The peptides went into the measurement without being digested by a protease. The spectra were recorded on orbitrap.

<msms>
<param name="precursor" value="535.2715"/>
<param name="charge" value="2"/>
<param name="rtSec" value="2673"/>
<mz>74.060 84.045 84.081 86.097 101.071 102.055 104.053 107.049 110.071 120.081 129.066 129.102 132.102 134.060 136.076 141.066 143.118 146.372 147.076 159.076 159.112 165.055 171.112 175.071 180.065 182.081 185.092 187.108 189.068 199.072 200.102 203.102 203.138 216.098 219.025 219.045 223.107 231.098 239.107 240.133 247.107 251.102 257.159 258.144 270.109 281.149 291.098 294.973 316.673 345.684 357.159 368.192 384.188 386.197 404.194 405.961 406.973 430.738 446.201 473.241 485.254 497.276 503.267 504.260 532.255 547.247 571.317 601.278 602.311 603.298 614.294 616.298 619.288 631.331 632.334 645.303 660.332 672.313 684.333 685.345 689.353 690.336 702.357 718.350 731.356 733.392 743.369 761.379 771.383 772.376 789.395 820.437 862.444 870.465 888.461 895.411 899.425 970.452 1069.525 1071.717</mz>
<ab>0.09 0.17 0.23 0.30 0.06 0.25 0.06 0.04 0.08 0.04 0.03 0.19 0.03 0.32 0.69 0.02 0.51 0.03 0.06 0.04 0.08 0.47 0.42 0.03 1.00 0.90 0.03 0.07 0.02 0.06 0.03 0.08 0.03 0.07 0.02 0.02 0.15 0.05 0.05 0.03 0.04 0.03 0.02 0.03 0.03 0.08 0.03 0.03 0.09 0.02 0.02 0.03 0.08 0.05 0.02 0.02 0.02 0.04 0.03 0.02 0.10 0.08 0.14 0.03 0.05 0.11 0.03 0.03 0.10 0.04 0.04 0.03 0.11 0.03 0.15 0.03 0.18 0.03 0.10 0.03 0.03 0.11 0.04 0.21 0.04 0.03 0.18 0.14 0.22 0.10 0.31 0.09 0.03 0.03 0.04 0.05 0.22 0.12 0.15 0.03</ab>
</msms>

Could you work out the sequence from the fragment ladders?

With a charge of 2+, the precursor at m/z 535.2715 amounts to 1068.528 Da as a neutral molecule.

y series from the C-terminal end, starting value H2O + H+ (19.018):
y1 182.081: +163.063 = Y
y2 281.149: +99.068 = V
y? 684.333: +403.184 = an open gap
y? 899.425: +215.092 = a gap consistent with N + T, or Q + S
y? 970.452: +71.027 = A
Gap from the last y ion to MH+: 99.08 = V

Series: b; read from: N-terminus; start: a proton (1.007):
b2 171.112: +170.105 = a gap consistent with A + V, or G + L/I
b3 258.144: +87.032 = S
b4 386.197: +128.053 = Q
b6 571.317: +185.120 = a gap consistent with G + K
b7 702.357: +131.040 = M
b8 789.395: +87.038 = S
b9 888.461: +99.066 = V
(MH+ - H2O) less the final b ion: 163.06 = Y

Putting the steps together: VASQ<gap 185.120>MSVY. This is not a full sequence.

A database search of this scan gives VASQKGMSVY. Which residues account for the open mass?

185.120 = KG (calculated 185.116)
The peptide's calculated mass is 1068.527 Da.

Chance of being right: 99%
What each peak is: {"y1": 182.081, "y2": 281.149, "y6": 684.333, "y8": 899.425, "y9": 970.452, "b2": 171.112, "b3": 258.144, "b4": 386.197, "b6": 571.317, "b7": 702.357, "b8": 789.395, "b9": 888.461, "b3-H2O": 240.133, "b4-H2O": 368.192, "b5-NH3": 497.276, "b7-NH3": 685.345, "b8-H2O": 771.383, "b8-NH3": 772.376, "b9-H2O": 870.465, "a2": 143.118, "parent": 1069.525, "internal KGMS": 404.194, "immonium Q-NH3": 84.045, "immonium K-NH3": 84.081, "immonium Q": 101.071, "immonium M": 104.053, "immonium Y": 136.076}